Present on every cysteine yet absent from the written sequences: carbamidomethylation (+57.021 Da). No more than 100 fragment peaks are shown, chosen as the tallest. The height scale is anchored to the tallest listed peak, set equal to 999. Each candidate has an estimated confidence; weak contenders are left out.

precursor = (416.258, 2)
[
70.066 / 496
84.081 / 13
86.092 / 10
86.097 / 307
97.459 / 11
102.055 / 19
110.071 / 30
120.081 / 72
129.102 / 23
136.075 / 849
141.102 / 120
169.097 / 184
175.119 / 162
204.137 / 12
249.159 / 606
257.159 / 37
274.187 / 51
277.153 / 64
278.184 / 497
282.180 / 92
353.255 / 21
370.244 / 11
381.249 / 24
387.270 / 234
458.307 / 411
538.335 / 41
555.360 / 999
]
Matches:
1. YLPAIVR (50%)
2. YLPALVR (50%)
These differ only by I and L, which have the same mass.
Fragment ions, assuming the first:
mz,ion
70.066,immonium P
86.097,immonium L/I
136.075,immonium Y
141.102,internal PA-28
169.097,internal PA
175.119,y1
249.159,a2
257.159,y2-17
274.187,y2
277.153,b2
278.184,y5^2+
282.180,internal LPA
370.244,y3-17
381.249,internal PAIV
387.270,y3
458.307,y4
538.335,y5-17
555.360,y5

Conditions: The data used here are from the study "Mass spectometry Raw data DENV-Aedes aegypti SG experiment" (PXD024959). Organisms in this study: Aedes aegypti and Dengue virus. DENV2 virions grown in C6/36 cells, sucrose-gradient purified, incubated 1 h at 30 °C with or without salivary gland extract, re-purified, heat inactivated, precipitated, trypsin digested; LC-MS/MS on Orbitrap; Mascot/Scaffold search. The peptides result from digestion with trypsin.